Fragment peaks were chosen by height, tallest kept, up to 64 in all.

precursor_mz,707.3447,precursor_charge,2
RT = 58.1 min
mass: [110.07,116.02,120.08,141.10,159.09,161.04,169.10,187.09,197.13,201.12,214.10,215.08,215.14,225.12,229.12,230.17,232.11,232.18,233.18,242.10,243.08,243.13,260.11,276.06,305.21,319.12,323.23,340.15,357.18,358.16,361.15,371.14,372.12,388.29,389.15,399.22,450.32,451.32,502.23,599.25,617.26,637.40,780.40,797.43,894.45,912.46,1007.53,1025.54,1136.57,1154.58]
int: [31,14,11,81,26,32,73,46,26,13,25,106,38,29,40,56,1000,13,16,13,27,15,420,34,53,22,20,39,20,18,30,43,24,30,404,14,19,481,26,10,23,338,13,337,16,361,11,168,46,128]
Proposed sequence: C[Carbamidomethyl]VELDC[Carbamidomethyl]WK[TMTpro] (secure)
Precursor mass error: -0.3 ppm
Matched intensity: 86%
Bond coverage: 6 of 7
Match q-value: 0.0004
Observed mass: 1412.675 Da
Residues the ladder does not order: C1-V2
What each peak is:
mz,ion
159.09,imm(W)
201.12,internal VE-CO
215.14,internal EL-CO
225.12,internal EL-H2O
229.12,internal VE
232.11,a2
242.10,b2-H2O
243.13,internal EL
260.11,b2
276.06,internal DC[Carbamidomethyl]
305.21,cleaved tag
340.15,internal ELD-H2O
358.16,internal ELD
361.15,a3
371.14,b3-H2O
389.15,b3
451.32,y1
502.23,b4
599.25,b5-H2O
617.26,b5
637.40,y2
780.40,y3-NH3
797.43,y3
894.45,y4-H2O
912.46,y4
1007.53,y5-H2O
1025.54,y5
1136.57,y6-H2O
1154.58,y6

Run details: The sample comes from Rattus norvegicus. Sample details: material: hippocampus; time: young adult (8 weeks old at start); tmt mix: ethanol gavage and water gavage rats; fraction: 16. Enzyme used for proteolysis: trypsin. Acquisition instrument: Q Exactive HF.